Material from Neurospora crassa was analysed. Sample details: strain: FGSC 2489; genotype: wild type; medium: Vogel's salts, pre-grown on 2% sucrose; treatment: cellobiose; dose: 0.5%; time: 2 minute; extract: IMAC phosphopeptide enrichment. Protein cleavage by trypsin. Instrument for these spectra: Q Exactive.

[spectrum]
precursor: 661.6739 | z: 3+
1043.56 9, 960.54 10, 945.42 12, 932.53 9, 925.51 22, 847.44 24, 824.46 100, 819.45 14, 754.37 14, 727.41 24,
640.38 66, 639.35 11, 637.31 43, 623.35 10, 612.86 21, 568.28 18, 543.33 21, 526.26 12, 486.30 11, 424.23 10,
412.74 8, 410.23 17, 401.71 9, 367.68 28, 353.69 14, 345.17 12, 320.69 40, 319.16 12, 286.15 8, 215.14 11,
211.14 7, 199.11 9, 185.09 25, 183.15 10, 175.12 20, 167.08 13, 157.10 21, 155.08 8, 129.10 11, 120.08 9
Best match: REGPQS(ph)PLLTPSPGPLTR, 0.99
Modified residues: phosphorylation on S6 | Observed mass: 1982.000 Da
Matched peaks: 824.46 -> y8; 640.38 -> y6; 637.31 -> b6-H3PO4; 320.69 -> y6(2+); 367.68 -> b7-H3PO4(2+); 185.09 -> int PS; 847.44 -> b8-H3PO4; 727.41 -> y7; 925.51 -> y9; 157.10 -> int PS-CO; 543.33 -> y5; 175.12 -> y1; 568.28 -> b5; 167.08 -> int PS-H2O; 945.42 -> b8; 319.16 -> b6-H3PO4(2+); 486.30 -> y4; 215.14 -> int LT; 183.15 -> int PL-CO; 424.23 -> b8-H3PO4(2+); 623.35 -> y6-NH3; 199.11 -> int TP; 412.74 -> y8(2+); 155.08 -> int GP; 286.15 -> b2; 211.14 -> int PL